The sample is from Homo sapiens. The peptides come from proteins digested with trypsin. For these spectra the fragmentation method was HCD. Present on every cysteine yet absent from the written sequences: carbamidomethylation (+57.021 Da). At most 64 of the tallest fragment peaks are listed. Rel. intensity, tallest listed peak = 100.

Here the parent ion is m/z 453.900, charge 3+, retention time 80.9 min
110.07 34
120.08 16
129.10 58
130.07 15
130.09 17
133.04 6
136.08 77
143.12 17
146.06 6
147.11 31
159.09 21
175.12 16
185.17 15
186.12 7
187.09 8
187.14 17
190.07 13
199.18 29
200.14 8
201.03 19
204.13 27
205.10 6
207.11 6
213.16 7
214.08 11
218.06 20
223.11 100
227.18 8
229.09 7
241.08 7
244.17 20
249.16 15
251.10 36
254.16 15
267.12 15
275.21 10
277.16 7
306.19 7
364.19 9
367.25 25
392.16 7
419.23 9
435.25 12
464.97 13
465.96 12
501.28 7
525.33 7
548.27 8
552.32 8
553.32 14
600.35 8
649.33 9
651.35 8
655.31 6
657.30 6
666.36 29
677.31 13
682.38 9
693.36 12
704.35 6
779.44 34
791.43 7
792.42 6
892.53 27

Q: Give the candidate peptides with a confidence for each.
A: GCSYLLNNYKK (90%)

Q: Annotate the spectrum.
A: 129.10 is y1-H2O, 130.09 is y1-NH3, 133.04 is C(cam) immonium, 136.08 is Y immonium, 147.11 is y1, 190.07 is a2, 218.06 is b2, 275.21 is y2, 364.19 is SYL internal, 392.16 is NNY internal, 552.32 is y4, 649.33 is y5-NH3, 666.36 is y5, 779.44 is y6, 892.53 is y7

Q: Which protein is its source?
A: Dol-P-Man:Man(7)GlcNAc(2)-PP-Dol alpha-1,6-mannosyltransferase (ALG12, Q9BV10), residues 327 to 337.

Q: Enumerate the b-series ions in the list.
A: b2.